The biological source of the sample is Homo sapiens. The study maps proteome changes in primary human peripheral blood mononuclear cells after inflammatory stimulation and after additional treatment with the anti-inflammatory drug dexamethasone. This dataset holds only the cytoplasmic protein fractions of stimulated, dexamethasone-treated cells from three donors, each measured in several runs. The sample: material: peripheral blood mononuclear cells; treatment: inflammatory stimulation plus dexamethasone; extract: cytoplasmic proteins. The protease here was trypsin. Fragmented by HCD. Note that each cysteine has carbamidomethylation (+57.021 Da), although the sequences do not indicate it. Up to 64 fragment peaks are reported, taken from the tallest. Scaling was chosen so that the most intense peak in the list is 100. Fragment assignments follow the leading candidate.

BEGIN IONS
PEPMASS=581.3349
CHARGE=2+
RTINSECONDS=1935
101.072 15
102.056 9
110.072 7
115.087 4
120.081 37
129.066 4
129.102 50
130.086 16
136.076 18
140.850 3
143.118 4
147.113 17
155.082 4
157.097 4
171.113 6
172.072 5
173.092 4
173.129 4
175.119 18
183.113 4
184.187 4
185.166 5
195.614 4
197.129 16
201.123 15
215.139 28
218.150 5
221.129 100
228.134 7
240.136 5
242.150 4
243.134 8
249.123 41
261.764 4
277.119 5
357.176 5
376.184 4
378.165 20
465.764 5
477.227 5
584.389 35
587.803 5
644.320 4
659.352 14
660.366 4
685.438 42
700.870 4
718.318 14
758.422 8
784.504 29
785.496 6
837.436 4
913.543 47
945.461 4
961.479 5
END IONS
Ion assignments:
mz,ion
147.113,y1 +K
218.150,y2 +A
584.389,y5 +PIR
685.438,y6 +T
784.504,y7 +V
913.543,y8 +E
249.123,b2 +TF
378.165,b3 +E
477.227,b4 +V
129.102,y1-H2O
130.086,y1-NH3
201.123,y2-NH3
221.129,a2
277.119,internal FE
376.184,internal FEV
102.056,immonium E
120.081,immonium F
First choice: TFEVTPIRAK
Est. probability: 0.99
Modified residues: none
Molecular formula: C53H88N14O15
Theoretical neutral mass: 1160.6554 Da
Precursor mass error: -0.1 ppm
From protein: Delta(14)-sterol reductase LBR (LBR, Q14739)
Measured neutral mass: 1160.655 Da
Residues whose order the peaks leave open: T1-F2, P6-R8